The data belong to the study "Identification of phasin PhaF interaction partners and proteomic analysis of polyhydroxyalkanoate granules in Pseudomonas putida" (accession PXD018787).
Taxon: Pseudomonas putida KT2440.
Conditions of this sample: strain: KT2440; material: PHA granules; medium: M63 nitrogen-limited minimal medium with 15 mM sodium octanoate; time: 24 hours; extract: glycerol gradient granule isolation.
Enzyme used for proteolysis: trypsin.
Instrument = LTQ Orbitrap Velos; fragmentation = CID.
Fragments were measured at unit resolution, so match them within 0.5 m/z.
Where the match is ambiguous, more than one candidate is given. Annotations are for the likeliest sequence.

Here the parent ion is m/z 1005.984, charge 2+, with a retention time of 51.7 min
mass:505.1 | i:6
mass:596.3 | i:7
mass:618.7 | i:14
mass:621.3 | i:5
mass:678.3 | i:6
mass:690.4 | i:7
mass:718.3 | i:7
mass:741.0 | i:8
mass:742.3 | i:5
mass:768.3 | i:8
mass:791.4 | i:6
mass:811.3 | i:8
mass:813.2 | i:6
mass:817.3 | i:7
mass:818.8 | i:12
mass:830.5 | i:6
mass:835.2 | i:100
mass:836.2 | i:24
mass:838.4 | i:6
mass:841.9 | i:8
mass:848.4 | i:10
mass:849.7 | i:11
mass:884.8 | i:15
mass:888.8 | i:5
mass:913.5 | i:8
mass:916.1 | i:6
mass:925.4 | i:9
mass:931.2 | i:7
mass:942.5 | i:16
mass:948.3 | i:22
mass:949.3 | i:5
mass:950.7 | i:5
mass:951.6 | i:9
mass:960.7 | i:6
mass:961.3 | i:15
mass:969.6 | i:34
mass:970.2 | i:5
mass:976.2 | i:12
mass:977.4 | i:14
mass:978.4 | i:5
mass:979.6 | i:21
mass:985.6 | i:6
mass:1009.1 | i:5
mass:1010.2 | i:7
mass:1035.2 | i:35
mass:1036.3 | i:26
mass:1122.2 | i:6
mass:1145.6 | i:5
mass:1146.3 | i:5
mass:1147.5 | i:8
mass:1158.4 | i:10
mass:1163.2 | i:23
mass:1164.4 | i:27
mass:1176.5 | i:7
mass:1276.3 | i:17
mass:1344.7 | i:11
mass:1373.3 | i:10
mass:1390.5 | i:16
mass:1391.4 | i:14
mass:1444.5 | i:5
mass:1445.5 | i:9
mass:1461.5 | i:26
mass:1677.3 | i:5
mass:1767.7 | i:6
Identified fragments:
505.1 y5+
621.3 b6+
718.3 b7-NH3+
817.3 y8-H2O+
835.2 y8+
836.2 y8+ M+1
848.4 b8+
931.2 y9-NH3+
948.3 y9+
949.3 y9+ M+1
976.2 b9+
1035.2 y10+
1036.3 y10+ M+1
1146.3 y11-NH3+
1158.4 b11-H2O+
1163.2 y11+
1176.5 b11+
1276.3 y12+
1373.3 y13-NH3+
1390.5 y13+
1391.4 y13+ M+1
1444.5 y14-NH3+
1461.5 y14+
Possible identities:
1) FDSTVANLQSISENSTAAR - 0.90
Modified residues: none
Explained intensity: 51%
Bond coverage: 8 of 18
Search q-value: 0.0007
Taxon: Pseudomonas putida
Observed mass: 2009.953 Da
Order taken from the database: F1-V5, S12-N14, S15-R19